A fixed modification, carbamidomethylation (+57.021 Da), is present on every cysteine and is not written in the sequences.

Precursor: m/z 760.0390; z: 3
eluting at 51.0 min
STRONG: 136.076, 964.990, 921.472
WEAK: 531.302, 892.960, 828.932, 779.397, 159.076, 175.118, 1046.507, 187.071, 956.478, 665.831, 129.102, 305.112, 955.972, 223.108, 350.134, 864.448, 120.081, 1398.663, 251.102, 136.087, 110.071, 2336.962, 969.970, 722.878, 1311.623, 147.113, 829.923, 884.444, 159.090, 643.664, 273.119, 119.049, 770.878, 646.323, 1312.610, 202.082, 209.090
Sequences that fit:
1) DAYSGGAVNLYHVREDGWIR [firm, 99%]
Mods: none | Formula: C101H148N30O31 | Theoretical neutral mass: 2277.0927 Da | Error: +1.1 ppm | Bonds covered: 11 of 19 | Protein match: Proteasome subunit beta type-5 (PSMB5, P28074) | Residues: 226-245 | Organism: Homo sapiens | Order taken from the database: D1-A2, N9-L10, Y11-E15, G17-I19
What each peak is:
136.076 imm. Y
964.990 y17++
921.472 y16++
531.302 y4
892.960 y15++
828.932 y13++
779.397 y12++
159.076 a2
175.118 y1
187.071 b2
956.478 y17-NH3++
665.831 y10++
955.972 y17-H2O++
223.108 int. YS-CO
350.134 b3
864.448 y14++
251.102 int. YS
110.071 imm. H
884.444 y15-NH3++
159.090 imm. W
643.664 y17+++
273.119 int. SGGA
770.878 y12-NH3++
646.323 y5
202.082 int. SGG

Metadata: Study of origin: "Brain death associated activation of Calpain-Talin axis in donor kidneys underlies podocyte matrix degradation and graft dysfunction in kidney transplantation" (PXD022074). In terms of species, the sample is from Homo sapiens. Sample details: run type: fraction series; material: kidney cortex biopsy, pooled; fraction: gel slice 20. Protease: trypsin. Which instrument? Q Exactive HF.